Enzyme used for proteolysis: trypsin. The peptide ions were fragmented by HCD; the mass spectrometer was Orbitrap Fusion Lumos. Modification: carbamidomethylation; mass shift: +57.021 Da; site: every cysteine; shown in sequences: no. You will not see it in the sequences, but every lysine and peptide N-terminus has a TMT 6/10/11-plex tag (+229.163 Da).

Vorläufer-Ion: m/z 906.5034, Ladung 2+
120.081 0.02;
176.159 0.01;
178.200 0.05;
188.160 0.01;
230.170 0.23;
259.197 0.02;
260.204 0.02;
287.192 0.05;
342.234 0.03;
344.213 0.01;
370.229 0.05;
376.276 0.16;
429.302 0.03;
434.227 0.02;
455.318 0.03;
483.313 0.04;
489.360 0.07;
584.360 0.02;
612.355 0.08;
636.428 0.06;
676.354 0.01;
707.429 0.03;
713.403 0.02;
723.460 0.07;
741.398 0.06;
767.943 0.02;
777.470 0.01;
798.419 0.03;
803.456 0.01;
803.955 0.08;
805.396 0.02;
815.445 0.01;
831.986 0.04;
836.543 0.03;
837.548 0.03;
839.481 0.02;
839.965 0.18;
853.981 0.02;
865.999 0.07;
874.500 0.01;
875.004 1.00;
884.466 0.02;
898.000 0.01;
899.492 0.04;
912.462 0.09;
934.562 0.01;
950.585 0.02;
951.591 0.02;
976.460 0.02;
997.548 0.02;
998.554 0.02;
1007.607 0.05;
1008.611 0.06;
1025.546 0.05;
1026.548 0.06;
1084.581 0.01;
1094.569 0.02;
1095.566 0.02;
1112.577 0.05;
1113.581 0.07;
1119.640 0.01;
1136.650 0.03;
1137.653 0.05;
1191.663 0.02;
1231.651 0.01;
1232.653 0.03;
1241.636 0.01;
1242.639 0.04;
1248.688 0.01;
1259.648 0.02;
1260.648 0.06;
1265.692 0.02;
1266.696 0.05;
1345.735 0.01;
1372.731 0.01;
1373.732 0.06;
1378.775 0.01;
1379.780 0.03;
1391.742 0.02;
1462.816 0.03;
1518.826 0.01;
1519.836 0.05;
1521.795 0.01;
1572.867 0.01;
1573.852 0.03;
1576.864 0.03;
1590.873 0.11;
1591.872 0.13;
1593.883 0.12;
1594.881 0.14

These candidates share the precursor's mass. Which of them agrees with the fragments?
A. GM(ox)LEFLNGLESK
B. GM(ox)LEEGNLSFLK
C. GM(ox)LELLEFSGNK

Choice B, GM(ox)LEEGNLSFLK.

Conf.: 0.99
Annotated peaks: 230.170 -> tag ion; 376.276 -> y1; 912.462 -> b7-CH4SO; 612.355 -> b4-CH4SO; 723.460 -> y4; 489.360 -> y2; 1113.581 -> b9-CH4SO iso1; 1026.548 -> b8-CH4SO iso1; 636.428 -> y3; 741.398 -> b5-CH4SO; 1025.546 -> b8-CH4SO; 1112.577 -> b9-CH4SO; 370.229 -> b2-CH4SO; 1007.607 -> y7; 287.192 -> b1; 483.313 -> b3-CH4SO; 798.419 -> b6-CH4SO; 1136.650 -> y8; 836.543 -> y5; 120.081 -> immonium F; 1265.692 -> y9; 1259.648 -> b10-CH4SO; 976.460 -> b7; 434.227 -> b2; 805.396 -> b5; 951.591 -> y6 iso1; 259.197 -> a1; 950.585 -> y6; 676.354 -> b4; 1378.775 -> y10; 1372.731 -> b11-CH4SO; 874.500 -> p-CH4SO²⁺